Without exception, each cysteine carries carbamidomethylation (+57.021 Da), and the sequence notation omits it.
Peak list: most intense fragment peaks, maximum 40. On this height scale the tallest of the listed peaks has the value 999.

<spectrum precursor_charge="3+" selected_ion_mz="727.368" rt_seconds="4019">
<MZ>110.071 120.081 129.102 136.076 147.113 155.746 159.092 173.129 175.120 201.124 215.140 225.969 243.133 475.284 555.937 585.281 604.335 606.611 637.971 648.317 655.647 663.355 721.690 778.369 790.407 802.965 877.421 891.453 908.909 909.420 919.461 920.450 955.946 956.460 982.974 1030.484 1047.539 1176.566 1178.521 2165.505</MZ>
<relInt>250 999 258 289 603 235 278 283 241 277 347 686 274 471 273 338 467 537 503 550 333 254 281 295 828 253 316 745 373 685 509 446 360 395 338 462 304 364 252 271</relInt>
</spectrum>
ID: GDKYNLSILEQEWESLQK (high, 90%)
Modifications: none; Monoisotopic mass: 2179.0797 Da; Matched intensity: 36%; Backbone bonds with an ion: 8 of 17; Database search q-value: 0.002; Neutral mass: 2179.082 Da; Order taken from the database: G1-S7, E10-Q11, S15-Q17
Annotation: 129.10 is y1-H2O; 136.08 is immonium Y; 147.11 is y1; 159.09 is immonium W; 475.28 is y4; 604.34 is y5; 721.69 is parent-NH3 3+; 778.37 is b7; 790.41 is y6; 891.45 is b8; 919.46 is y7; 1030.48 is y8-NH3; 1176.57 is y9

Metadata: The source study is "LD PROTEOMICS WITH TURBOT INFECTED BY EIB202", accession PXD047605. This sample is of Scophthalmus maximus origin. Experimental condition: material: liver lipid droplets; time: 48 hours post-injection; treatment: PBS injection (control). Digestion: trypsin. The instrument was Q Exactive HF, and the fragmentation method was HCD.